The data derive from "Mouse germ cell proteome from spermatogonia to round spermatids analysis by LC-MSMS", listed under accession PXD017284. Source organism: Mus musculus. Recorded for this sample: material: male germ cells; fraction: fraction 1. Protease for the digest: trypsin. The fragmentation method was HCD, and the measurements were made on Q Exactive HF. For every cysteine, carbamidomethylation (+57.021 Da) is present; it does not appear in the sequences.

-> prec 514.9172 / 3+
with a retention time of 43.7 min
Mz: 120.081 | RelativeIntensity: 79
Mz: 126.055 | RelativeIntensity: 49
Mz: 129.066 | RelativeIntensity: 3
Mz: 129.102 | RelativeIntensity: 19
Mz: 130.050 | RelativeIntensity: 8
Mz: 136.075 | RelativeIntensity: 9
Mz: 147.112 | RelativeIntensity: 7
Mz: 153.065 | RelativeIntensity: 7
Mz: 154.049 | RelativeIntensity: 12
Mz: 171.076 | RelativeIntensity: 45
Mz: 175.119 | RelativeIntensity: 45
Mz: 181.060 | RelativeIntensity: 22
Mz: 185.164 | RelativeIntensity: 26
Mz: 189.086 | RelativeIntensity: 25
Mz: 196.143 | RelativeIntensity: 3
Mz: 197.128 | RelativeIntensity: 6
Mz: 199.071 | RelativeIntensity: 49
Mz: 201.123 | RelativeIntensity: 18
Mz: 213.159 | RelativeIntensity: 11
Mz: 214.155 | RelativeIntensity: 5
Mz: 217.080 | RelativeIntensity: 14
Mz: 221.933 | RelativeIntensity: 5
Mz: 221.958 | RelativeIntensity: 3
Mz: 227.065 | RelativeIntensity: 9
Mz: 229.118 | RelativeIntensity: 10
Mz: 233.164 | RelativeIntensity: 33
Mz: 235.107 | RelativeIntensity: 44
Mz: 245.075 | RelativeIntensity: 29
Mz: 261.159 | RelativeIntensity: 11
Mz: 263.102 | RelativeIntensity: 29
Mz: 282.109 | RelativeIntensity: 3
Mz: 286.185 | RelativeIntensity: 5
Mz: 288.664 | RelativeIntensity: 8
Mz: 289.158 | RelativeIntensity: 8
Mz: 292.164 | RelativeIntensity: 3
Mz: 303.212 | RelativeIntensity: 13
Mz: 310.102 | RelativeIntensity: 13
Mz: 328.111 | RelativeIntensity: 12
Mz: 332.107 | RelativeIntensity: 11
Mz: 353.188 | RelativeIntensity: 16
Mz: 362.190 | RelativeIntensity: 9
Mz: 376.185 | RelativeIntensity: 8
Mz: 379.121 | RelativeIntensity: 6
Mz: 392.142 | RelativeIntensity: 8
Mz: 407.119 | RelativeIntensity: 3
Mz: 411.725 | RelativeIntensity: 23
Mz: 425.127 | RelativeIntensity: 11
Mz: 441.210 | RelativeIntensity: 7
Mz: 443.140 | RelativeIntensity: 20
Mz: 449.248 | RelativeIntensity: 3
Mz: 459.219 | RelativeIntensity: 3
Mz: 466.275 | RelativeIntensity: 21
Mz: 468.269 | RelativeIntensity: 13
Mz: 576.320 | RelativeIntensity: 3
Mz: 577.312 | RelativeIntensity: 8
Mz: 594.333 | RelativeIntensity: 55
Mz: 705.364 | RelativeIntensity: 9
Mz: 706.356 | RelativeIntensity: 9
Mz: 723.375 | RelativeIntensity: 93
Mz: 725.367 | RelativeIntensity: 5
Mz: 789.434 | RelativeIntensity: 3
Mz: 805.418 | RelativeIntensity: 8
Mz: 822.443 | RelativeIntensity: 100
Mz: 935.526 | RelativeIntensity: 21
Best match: ESEDFIVEQYKR
ID confidence: 0.99
Other candidates: n/a
Monoisotopic mass: 1541.7362 Da
Precursor error: -4.2 ppm
Share of listed intensity explained: 78%
From protein: DNA replication licensing factor MCM6 (Mcm6, P97311)
Species: Mus musculus
Measured neutral mass: 1541.730 Da
Peak identities: 120.081 (imm. F), 136.075 (imm. Y), 175.119 (y1), 185.164 (IV-CO internal), 189.086 (a2), 199.071 (b2-H2O), 201.123 (VE-CO internal), 213.159 (IV internal), 217.080 (b2), 227.065 (ED-H2O internal), 229.118 (VE internal), 233.164 (FI-CO internal), 235.107 (DF-CO internal), 245.075 (ED internal), 261.159 (FI internal), 263.102 (DF internal), 286.185 (y2-NH3), 289.158 (y4-NH3 2+), 292.164 (YK internal), 303.212 (y2), 328.111 (b3-H2O), 332.107 (SED internal), 353.188 (y5-H2O 2+), 362.190 (y5 2+), 376.185 (DFI internal), 392.142 (EDF internal), 411.725 (y6 2+), 443.140 (b4-H2O), 449.248 (y3-NH3), 466.275 (y3), 468.269 (y7 2+), 576.320 (y4-H2O), 577.312 (y4-NH3), 594.333 (y4), 705.364 (y5-H2O), 723.375 (y5), 805.418 (y6-NH3), 822.443 (y6), 935.526 (y7)